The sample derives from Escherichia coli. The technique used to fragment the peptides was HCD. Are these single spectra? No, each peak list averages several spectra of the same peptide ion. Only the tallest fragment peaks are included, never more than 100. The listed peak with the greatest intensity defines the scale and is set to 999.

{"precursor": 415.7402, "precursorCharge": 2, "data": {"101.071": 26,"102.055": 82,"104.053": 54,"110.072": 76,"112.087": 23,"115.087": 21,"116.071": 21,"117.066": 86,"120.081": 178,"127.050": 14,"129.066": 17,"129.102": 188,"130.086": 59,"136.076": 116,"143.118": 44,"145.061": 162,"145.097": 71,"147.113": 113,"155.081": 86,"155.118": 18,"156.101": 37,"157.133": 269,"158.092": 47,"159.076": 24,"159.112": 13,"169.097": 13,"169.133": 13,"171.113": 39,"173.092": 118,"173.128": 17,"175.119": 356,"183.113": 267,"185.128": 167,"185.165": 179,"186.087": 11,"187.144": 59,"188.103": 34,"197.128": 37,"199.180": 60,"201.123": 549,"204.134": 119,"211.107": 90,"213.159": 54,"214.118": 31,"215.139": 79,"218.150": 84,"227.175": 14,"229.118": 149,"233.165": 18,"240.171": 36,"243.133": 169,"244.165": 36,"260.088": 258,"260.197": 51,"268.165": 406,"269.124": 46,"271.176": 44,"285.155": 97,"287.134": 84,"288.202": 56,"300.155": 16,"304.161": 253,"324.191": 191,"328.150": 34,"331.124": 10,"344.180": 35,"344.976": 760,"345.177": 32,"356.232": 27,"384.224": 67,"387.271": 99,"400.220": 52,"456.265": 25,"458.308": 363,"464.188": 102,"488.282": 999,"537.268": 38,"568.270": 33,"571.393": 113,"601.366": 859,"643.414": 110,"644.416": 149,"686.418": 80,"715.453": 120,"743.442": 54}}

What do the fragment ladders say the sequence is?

The 2+ precursor at m/z 415.7402 corresponds to a neutral mass of 829.466 Da.

Take water plus a proton (19.018) as the start and read the y series from the C-terminus:
y1 175.119: +156.101 = R
y2 288.202: +113.083 = L/I
y3 387.271: +99.069 = V
y4 458.308: +71.037 = A
y5 571.393: +113.085 = L/I
y6 686.418: +115.025 = D
y7 743.442: +57.024 = G
MH+ - last y ion: 87.03 = S

The b series goes from the N-terminus, and its starting value is a proton (1.007):
b2 145.061: +144.054 = a gap (could be G + S, in either order)
b3 260.088: +115.027 = D

This spectrum was matched to SGDIAVLR, which has a computed mass of 829.466 Da. The ladders do not distinguish L from I.

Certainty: 0.99
Annotated peaks: R-NH3 immonium = 112.087 | a(2) = 117.066 | b(2)-H2O = 127.050 | b(2) = 145.061 | y(1)-NH3 = 158.092 | y(1) = 175.119 | b(3) = 260.088 | y(2)-NH3 = 271.176 | y(2) = 288.202 | y(3) = 387.271 | y(4) = 458.308 | y(5) = 571.393 | y(6) = 686.418 | y(7) = 743.442